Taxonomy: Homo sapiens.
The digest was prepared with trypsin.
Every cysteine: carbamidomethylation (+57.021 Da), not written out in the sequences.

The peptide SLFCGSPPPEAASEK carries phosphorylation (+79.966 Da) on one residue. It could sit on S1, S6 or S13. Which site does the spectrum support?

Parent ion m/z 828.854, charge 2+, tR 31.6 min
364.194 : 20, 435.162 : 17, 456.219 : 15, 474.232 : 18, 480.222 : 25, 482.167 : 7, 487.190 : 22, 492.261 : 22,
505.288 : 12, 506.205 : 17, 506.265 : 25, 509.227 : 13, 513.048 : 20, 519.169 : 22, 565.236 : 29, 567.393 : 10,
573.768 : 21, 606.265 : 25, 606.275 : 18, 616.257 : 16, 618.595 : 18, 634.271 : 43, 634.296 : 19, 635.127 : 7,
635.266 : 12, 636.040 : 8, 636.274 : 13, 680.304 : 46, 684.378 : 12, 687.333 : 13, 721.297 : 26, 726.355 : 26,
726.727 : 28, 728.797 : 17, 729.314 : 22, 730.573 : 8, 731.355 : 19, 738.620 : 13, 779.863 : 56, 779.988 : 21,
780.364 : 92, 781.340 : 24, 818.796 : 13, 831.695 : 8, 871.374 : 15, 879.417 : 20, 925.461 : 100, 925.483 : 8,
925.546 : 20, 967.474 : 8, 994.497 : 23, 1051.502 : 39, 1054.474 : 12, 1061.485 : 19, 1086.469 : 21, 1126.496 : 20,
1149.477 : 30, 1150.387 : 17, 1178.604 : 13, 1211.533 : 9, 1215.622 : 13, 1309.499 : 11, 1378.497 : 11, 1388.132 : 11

Judged by b5 at 565.236, y13(2+) at 728.797 and y11 at 1149.477, the fit is to S6 and not to S1. Judged by y6 at 634.296, y7 at 731.355 and y9 at 925.461, the fit is to S6 and not to S13. The modification is placed on S6, which gives SLFCGS(ph)PPPEAASEK.

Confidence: 99%
Identified fragments: y6 at 634.296; y7 at 731.355; y9 at 925.461; y11 at 1149.477; y12 at 1309.499; y13(2+) at 728.797; b5 at 565.236; y10-98 at 994.497; y11-98 at 1051.502; y12-98 at 1211.533; y12-98(2+) at 606.275; b6-98 at 634.271; b10-98 at 1054.474; p-98(2+) at 779.863; p-98(2+) isotope at 780.364